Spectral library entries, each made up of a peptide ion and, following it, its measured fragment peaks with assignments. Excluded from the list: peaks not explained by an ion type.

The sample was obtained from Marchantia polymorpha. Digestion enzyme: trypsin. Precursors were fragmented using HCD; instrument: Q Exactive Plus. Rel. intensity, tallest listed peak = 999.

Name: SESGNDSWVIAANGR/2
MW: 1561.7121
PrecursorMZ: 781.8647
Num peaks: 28
145.060 55 int(SG)
175.119 150 y(1)+
189.086 243 a(2)+
217.081 330 b(2)+
232.139 96 y(2)+
274.120 52 int(SW)
286.104 45 b(3)-H2O+
304.113 84 b(3)+
343.123 55 b(4)-H2O+
346.181 217 y(3)+
373.187 51 int(SWV)
374.129 172 int(SGND)
389.146 83 int(DSW)
417.218 399 y(4)+
457.169 42 b(5)-H2O+
488.259 907 y(5)+
572.195 53 b(6)-H2O+
573.177 50 b(6)-NH3+
584.309 43 y(6)-NH3+
590.208 53 b(6)+
601.340 999 y(6)+
700.408 838 y(7)+
886.487 440 y(8)+
973.518 445 y(9)+
1088.547 267 y(10)+
1259.600 166 y(12)+
1329.609 49 y(13)-NH3+
1346.644 214 y(13)+
Assignment confidence: secure, 99%

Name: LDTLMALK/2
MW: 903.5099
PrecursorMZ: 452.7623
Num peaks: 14
129.102 734 y(1)-H2O+
130.086 524 y(1)-NH3+
147.113 999 y(1)+
201.123 819 a(2)+
229.118 563 b(2)+
260.196 283 y(2)+
312.155 342 b(3)-H2O+
330.164 190 b(3)+
331.234 231 y(3)+
462.273 562 y(4)+
575.358 237 y(5)+
676.407 873 y(6)+
773.422 474 y(7)-H2O+
791.431 844 y(7)+
Assignment confidence: secure, 99%

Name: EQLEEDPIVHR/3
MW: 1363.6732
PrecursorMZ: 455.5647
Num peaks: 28
102.055 279 a(1)+
110.071 146 immonium H
175.119 336 y(1)+
183.149 214 int(PI-CO)
211.144 95 int(PI)
213.086 78 int(DP)
215.138 343 int(LE-CO)
231.097 83 int(EE-CO)
240.097 564 b(2)-H2O+
241.081 229 b(2)-NH3+
243.133 304 int(LE)
258.108 148 b(2)+
259.092 65 int(EE)
311.194 719 y(5)++
312.176 408 y(2)+
353.181 140 b(3)-H2O+
368.708 92 y(6)++
411.245 999 y(3)+
424.223 103 y(7)-H2O++
487.202 70 int(LEED)
488.745 273 y(8)-H2O++
497.749 100 y(8)++
524.329 266 y(4)+
554.293 103 y(9)++
621.382 841 y(5)+
736.408 182 y(6)+
865.451 189 y(7)+
994.488 67 y(8)+
Assignment confidence: secure, 99%